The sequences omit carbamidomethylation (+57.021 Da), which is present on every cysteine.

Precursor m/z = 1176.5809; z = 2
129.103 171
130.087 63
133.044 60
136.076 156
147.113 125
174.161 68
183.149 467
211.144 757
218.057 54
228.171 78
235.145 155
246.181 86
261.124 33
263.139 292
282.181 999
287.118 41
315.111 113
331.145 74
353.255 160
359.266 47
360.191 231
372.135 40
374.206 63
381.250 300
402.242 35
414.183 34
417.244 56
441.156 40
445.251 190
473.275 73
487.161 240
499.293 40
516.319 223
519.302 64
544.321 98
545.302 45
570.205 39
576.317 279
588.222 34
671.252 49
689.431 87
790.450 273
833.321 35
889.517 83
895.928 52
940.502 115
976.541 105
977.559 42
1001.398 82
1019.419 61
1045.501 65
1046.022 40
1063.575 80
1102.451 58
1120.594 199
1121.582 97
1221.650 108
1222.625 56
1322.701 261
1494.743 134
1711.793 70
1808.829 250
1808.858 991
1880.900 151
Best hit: VYPLAPGCGDTTGSSVTLGCLVK - very strong, 99%
PTMs: only the fixed ones; Theoretical neutral mass: 2351.1501 Da; Error: -1.2 ppm; Intensity explained: 77%; Neutral mass: 2351.147 Da; Cleavage: one end was not made by the enzyme; Order not fixed by the main ion series: V1-Y2, G7-C8, G9-D10, T17-L18
Fragment matches:
282.181: internal-PLA
1808.858: y18+
211.144: internal-PL
183.149: internal-PL-CO
263.139: b2+
576.317: y5+
790.450: y7+
1322.701: y13+
487.161: internal-PGCGD
360.191: b3+
516.319: a5+
1120.594: y11+
129.103: y1-H2O+
136.076: imm(Y)
235.145: a2+
1494.743: y15+
147.113: y1+
315.111: internal-PGC
1221.650: y12+
976.541: y9+
544.321: b5+
246.181: y2+
889.517: y8+
1063.575: y10+
228.171: y2-H2O+
331.145: internal-LGC
473.275: b4+
1711.793: y17+
1045.501: y21++
519.302: y4+
130.087: y1-NH3+
374.206: internal-YPL
133.044: imm(C(cam))
218.057: internal-GC
895.928: y18-H2O++
359.266: y3+
372.135: internal-PGCG
261.124: internal-YP

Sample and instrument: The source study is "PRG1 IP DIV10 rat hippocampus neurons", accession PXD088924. The sample was obtained from Rattus norvegicus. Experimental condition: material: primary hippocampal neurons, immunoprecipitate; time: 10 days in vitro. The proteins had been digested by trypsin. Instrument | Q Exactive HF-X. Multiply charged fragments may be listed at their singly charged m/z, since the data were charge-deconvoluted.